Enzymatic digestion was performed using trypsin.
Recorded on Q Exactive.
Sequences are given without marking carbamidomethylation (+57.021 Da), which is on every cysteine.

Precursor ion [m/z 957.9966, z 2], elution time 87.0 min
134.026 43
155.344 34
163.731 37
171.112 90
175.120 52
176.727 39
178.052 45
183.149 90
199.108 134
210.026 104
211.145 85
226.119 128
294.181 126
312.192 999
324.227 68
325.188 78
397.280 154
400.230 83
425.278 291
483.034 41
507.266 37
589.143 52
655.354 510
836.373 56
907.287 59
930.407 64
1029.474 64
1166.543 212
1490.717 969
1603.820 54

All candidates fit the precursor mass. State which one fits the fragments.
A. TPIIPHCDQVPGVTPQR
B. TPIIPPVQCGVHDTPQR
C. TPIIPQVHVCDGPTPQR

C fits best. Tally of matched b and y ions: 7 for A, 7 for B and 11 for C.

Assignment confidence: 99%
Peak annotations: 312.192 b3, 1490.717 y13, 655.354 y6, 425.278 b4, 1166.543 y10, 397.280 a4, 199.108 b2, 226.119 internal-PQ, 294.181 b3-H2O, 171.112 a2, 183.149 internal-PI-CO, 211.145 internal-PI, 400.230 y3, 325.188 internal-PQV, 324.227 internal-PII, 930.407 y8, 1029.474 y9, 1603.820 y14, 175.120 y1